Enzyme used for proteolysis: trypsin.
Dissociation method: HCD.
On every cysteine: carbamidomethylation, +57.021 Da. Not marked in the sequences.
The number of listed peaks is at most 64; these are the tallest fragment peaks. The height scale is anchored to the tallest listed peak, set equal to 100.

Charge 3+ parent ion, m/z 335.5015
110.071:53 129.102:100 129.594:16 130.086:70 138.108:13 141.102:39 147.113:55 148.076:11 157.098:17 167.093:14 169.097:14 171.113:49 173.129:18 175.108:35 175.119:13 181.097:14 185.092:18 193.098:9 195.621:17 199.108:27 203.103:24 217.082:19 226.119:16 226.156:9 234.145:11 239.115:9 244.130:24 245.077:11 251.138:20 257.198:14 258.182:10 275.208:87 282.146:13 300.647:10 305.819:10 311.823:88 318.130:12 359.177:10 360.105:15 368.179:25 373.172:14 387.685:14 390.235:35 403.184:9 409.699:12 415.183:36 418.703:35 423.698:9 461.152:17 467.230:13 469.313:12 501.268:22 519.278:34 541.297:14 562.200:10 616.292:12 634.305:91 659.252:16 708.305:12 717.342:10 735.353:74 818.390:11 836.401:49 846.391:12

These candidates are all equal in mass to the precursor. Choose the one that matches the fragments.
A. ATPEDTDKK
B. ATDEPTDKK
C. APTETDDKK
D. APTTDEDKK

Answer D: APTTDEDKK. The b and y ions that match come to 8 for A, 6 for B, 11 for C and 13 for D.

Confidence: almost certain, 99%
Peak identities:
* 147.113 = y1
* 275.208 = y2
* 138.108 = y2^2
* 390.235 = y3
* 195.621 = y3^2
* 519.278 = y4
* 634.305 = y5
* 735.353 = y6
* 368.179 = y6^2
* 836.401 = y7
* 418.703 = y7^2
* 467.230 = y8^2
* 311.823 = y8^3
* 169.097 = b2
* 129.102 = y1-H2O
* 130.086 = y1-NH3
* 257.198 = y2-H2O
* 258.182 = y2-NH3
* 129.594 = y2-NH3^2
* 501.268 = y4-H2O
* 251.138 = y4-H2O^2
* 616.292 = y5-H2O
* 717.342 = y6-H2O
* 359.177 = y6-H2O^2
* 818.390 = y7-H2O
* 409.699 = y7-H2O^2
* 141.102 = a2
* 171.113 = internal PT-CO
* 175.108 = internal TT-CO
* 181.097 = internal PT-H2O
* 185.092 = internal TT-H2O
* 199.108 = internal PT
* 203.103 = internal TT
* 217.082 = internal TD
* 244.130 = internal DK
* 245.077 = internal DE
* 318.130 = internal TTD
* 360.105 = internal DED
* 373.172 = internal EDK
* 415.183 = internal PTTD
* 461.152 = internal TDED
* 659.252 = internal PTTDED